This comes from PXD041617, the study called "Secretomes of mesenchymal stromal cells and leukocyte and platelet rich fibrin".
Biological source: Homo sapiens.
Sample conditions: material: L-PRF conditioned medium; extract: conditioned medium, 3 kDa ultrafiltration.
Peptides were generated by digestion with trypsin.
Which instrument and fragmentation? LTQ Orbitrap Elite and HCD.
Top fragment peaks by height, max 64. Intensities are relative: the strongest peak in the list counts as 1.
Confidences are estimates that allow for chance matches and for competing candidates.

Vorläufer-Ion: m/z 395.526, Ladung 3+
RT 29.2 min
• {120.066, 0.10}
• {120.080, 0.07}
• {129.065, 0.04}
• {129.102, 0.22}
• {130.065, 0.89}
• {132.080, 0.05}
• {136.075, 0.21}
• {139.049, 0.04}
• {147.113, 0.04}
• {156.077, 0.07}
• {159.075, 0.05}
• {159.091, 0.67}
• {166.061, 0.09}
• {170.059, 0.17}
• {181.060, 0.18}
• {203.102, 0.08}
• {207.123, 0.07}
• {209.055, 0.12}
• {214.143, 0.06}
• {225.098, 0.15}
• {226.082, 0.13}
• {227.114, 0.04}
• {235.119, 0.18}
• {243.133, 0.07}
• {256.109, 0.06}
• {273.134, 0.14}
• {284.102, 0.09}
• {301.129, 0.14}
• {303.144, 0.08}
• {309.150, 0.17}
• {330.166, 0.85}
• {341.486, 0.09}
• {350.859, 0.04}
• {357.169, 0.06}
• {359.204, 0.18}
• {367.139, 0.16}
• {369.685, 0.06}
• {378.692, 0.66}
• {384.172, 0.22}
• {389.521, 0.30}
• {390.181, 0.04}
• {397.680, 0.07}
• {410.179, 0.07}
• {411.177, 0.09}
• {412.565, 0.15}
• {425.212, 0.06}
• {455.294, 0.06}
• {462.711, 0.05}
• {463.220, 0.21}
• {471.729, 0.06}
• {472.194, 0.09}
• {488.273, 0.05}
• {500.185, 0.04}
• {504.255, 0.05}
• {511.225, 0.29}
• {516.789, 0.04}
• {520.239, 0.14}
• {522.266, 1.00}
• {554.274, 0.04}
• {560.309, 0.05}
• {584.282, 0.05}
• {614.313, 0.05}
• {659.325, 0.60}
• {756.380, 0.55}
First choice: QNWPHYRSP
Est. probability: 99%
Elemental formula: C54H73N17O14
Calculated mass: 1183.5523 Da
Intensity explained: 59%
Protein: Peptidoglycan recognition protein 1 (PGLYRP1, O75594)
Protein positions: 188-196
Taxon: Homo sapiens
Measured neutral mass: 1183.556 Da
Residues the ladder does not order: Q1-N2, S8-P9
Fragment assignments:
y4	522.266
y5(2+)	330.166
imm. W	159.091
y6(2+)	378.692
y5	659.325
y6	756.380
parent-H2O(3+)	389.521
imm. Y	136.075
y7-NH3(2+)	463.220
y3	359.204
PH internal	235.119
b2-H2O	225.098
y8-NH3(2+)	520.239
NW-CO internal	273.134
NW internal	301.129
b2-NH3	226.082
b3-H2O	411.177
y2	203.102
PH-CO internal	207.123
y6-H2O(2+)	369.685
y7(2+)	471.729
y4-H2O	504.255